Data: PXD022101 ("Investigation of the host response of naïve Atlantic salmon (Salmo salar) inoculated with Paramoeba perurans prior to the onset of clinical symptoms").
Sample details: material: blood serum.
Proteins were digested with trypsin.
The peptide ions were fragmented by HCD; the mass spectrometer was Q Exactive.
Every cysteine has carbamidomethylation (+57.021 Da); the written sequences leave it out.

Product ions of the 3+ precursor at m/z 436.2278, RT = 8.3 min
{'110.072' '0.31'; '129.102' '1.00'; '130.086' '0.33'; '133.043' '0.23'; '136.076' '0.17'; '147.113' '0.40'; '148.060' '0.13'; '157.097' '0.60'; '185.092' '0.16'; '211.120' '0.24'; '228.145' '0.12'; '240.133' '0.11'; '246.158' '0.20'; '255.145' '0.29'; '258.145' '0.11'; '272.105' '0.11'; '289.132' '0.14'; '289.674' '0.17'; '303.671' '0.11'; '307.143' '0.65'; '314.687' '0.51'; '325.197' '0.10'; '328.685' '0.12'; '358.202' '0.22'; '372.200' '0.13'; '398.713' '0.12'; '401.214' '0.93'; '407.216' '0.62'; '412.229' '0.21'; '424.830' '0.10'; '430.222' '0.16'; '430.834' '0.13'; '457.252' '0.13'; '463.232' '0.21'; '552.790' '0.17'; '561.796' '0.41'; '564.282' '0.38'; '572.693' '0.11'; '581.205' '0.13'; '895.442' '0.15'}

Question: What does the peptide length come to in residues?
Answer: 12 residues long.

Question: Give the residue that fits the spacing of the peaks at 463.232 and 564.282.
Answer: The separation is 101.050, consistent with threonine (T) at residue mass 101.048.

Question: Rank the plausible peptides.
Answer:
#1 SPARPPHTGVCK [firm]

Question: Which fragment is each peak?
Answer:
147.113 y1
307.143 y2
463.232 y4
564.282 y5
895.442 y8
561.796 y10²⁺
407.216 y11³⁺
185.092 b2
412.229 b4
255.145 b5²⁺
303.671 b6²⁺
372.200 b7²⁺
129.102 y1-H2O
130.086 y1-NH3
289.132 y2-H2O
552.790 y10-H2O²⁺
157.097 a2
430.222 precursor-H2O³⁺
228.145 internal AR
240.133 internal TGV-H2O
258.145 internal TGV
325.197 internal PAR
110.072 immonium H
133.043 immonium C(cam)